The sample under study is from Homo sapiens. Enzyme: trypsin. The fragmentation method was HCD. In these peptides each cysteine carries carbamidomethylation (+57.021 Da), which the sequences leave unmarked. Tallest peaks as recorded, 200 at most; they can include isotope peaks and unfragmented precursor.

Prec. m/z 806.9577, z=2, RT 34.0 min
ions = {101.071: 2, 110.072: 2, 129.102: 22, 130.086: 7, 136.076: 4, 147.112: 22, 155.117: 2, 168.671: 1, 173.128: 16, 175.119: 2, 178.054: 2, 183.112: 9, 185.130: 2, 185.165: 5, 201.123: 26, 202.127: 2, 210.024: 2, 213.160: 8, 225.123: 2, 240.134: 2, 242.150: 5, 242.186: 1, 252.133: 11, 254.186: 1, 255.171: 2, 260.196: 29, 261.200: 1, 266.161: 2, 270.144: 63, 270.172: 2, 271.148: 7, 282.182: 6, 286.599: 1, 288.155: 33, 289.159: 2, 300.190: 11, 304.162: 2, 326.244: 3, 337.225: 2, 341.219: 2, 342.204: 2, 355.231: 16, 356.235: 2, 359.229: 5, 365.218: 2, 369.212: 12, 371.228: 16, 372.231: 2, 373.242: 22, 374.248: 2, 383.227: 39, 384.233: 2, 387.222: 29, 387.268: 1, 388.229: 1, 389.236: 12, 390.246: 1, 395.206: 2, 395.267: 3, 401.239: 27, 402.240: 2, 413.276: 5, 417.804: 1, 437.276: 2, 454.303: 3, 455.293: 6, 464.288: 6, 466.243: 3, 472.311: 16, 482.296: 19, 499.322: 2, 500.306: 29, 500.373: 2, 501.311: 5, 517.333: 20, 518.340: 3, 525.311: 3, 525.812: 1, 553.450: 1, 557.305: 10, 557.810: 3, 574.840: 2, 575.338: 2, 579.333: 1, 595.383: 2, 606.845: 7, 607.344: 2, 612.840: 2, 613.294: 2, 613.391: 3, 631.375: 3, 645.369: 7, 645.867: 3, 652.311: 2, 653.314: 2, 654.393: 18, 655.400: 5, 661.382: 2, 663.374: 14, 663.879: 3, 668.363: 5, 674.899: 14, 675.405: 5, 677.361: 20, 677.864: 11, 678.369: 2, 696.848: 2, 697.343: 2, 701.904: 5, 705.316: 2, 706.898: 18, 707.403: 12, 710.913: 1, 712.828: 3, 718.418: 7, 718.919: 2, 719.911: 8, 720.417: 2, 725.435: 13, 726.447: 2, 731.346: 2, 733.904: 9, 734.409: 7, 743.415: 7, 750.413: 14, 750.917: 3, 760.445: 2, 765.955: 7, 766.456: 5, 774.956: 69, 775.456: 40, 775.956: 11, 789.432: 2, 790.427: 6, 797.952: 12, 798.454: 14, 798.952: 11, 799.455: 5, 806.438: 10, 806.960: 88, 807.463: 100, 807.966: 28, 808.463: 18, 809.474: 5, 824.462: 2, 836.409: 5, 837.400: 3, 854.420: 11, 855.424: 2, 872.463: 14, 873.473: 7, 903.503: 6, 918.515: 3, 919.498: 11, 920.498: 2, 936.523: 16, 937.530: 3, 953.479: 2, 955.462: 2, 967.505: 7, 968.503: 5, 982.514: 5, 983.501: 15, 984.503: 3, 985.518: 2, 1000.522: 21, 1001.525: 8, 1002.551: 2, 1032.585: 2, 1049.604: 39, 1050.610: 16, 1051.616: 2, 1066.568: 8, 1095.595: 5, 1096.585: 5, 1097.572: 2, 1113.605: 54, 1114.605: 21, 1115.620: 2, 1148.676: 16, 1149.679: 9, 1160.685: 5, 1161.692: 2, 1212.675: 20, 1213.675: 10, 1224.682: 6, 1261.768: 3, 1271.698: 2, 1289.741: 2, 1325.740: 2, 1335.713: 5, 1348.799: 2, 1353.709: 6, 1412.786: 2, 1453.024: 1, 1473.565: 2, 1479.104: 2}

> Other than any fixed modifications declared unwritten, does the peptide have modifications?
Yes, this peptide carries oxidation on M8.

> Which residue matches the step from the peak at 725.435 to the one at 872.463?
Difference 147.028, in line with methionine (M) with oxidation (residue mass 147.035).

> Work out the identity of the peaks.
y1 +K = 147.112; y2 +I = 260.196; y3 +E = 389.236; y4 +K = 517.333; y5 +H = 654.393; y6 +A = 725.435; y7 +M[Oxidation] = 872.463; y8 +Q = 1000.522; y9 +I = 1113.605; y9^2 = 557.305; y10 +V = 1212.675; y10^2 = 606.845; y12 +SL = 1412.786; y12^2 = 706.898; y13^2 +S = 750.413; b2 +LS = 201.123; b3 +S = 288.155; b4 +L = 401.239; b5 +V = 500.306; b6 +I = 613.391; b10 = 1096.585; b11 +K = 1224.682; b11^2 = 612.840; b12 +E = 1353.709; b12^2 = 677.361; b13^2 +I = 733.904; y1-H2O = 129.102; y1-NH3 = 130.086; y2-H2O = 242.186; y3-H2O = 371.228; y4-H2O = 499.322; y7-CH4SO = 808.463; y8-CH4SO = 936.523; y8-H2O = 982.514; y8-NH3 = 983.501; y9-CH4SO = 1049.604; y9-H2O = 1095.595; y9-CH4SO^2 = 525.311; y10-CH4SO = 1148.676; y10-CH4SO^2 = 574.840; y12-CH4SO = 1348.799; y12-CH4SO^2 = 674.899; y13-CH4SO^2 = 718.418; b2-H2O = 183.112; b3-H2O = 270.144; b4-H2O = 383.227; b5-H2O = 482.296; b6-H2O = 595.383; b10-CH4SO = 1032.585; b12-H2O = 1335.713; b12-H2O^2 = 668.363; a2 = 173.128; a4 = 373.242; a5 = 472.311; parent-CH4SO^2 = 774.956; parent-H2O^2 = 797.952; parent^2 = 806.960; int(LV-CO) = 185.165; int(LV) = 213.160; int(IQ) = 242.150; int(HK) = 266.161; int(SLV-H2O) = 282.182; int(SLV) = 300.190; int(LVI) = 326.244; int(VIQ) = 341.219; int(SSLV) = 387.222; int(SLVI) = 413.276; int(LVIQ) = 454.303; int(AHKE) = 466.243; imm. Q = 101.071; imm. H = 110.072; b2 13C = 202.127; y2 13C = 261.200; b3-H2O 13C = 271.148; b3 13C = 289.159; y3-H2O 13C = 372.231; a4 13C = 374.248; b4-H2O 13C = 384.233; int(SSLV) 13C = 388.229; b4 13C = 402.240; b5 13C = 501.311; y4 13C = 518.340; y9-CH4SO^2 13C = 525.812; y9^2 13C = 557.810; y10-CH4SO^2 13C = 575.338; y10^2 13C = 607.344; y5 13C = 655.400; y12-CH4SO^2 13C = 675.405; b12^2 13C = 677.864; b12^2 13C2 = 678.369; y12^2 13C = 707.403; y13-CH4SO^2 13C = 718.919; b13^2 13C = 734.409; y13^2 13C = 750.917; parent-CH4SO^2 13C = 775.456; parent-CH4SO^2 13C2 = 775.956; parent-H2O^2 13C = 798.454; parent-H2O^2 13C2 = 798.952; parent-H2O^2 13C3 = 799.455; parent^2 13C = 807.463; parent^2 13C2 = 807.966; y7-CH4SO 13C = 809.474; y7 13C = 873.473; y8-CH4SO 13C = 937.530; y8-NH3 13C = 984.503; y8 13C = 1001.525; y9-CH4SO 13C = 1050.610; y9-CH4SO 13C2 = 1051.616; y9 13C = 1114.605; y10-CH4SO 13C = 1149.679; y10 13C = 1213.675

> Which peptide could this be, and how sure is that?
LSSLVIQM[Oxidation]AHKEIK, 99%